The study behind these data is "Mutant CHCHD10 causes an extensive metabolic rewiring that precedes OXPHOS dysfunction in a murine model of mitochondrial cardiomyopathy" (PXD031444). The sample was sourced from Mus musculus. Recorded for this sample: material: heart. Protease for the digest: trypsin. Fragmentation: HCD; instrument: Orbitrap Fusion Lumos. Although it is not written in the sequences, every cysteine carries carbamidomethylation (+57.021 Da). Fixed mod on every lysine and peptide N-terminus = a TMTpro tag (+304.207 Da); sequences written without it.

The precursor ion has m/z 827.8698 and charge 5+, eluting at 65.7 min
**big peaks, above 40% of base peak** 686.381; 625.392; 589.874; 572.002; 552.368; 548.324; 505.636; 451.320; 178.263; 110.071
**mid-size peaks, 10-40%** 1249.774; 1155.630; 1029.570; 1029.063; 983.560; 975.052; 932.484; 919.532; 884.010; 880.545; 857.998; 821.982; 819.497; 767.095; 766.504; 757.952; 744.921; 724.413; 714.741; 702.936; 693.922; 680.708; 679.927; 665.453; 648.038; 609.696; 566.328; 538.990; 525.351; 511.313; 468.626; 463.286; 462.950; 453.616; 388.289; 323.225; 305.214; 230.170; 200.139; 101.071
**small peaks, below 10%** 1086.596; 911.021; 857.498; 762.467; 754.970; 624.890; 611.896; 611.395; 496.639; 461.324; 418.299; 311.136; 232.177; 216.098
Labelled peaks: y1 +K 451.320, y2 +T 552.368, y3 +L 665.453, y4 +T 766.504, y5 +N 880.545, y8^2 +D(-18.01)KV 754.970, y9^2 +E 819.497, y10^2 +E 884.010, y11^2 +A 919.532, y12^2 +Q 983.560, b3^2 +KAL 461.324, b4^2 +Q 525.351, b5^2 +E 589.874, b6 +A 1249.774, b6^2 625.392, b7^2 +H 693.922, b7^3 462.950, b8^2 +Q 757.952, b8^3 505.636, b9^2 +Q 821.982, b9^3 548.324, b10^2 +A 857.498, b10^3 572.002, b11^3 +L 609.696, b12^3 +D 648.038, b13^2 +D 1029.063, b13^3 686.381, y11-NH3^2 911.021, y12-NH3^2 975.052, NT internal 216.098, imm Q 101.071, imm H 110.071, tag ion 305.214, b7^3 iso1 463.286, b10^2 iso1 857.998, b13^2 iso1 1029.570
Proposed sequence: KALQEAHQQALDDLQAEED(-18.01)KVNTLTK [65%] or KALQEAHQQALDDLQAEE(-18.01)DKVNTLTK [15%] or KALQEAHQQALDDLQAE(-18.01)EDKVNTLTK [10%]
Positional isomers that this scan does not fully resolve.
Measured neutral mass: 4134.313 Da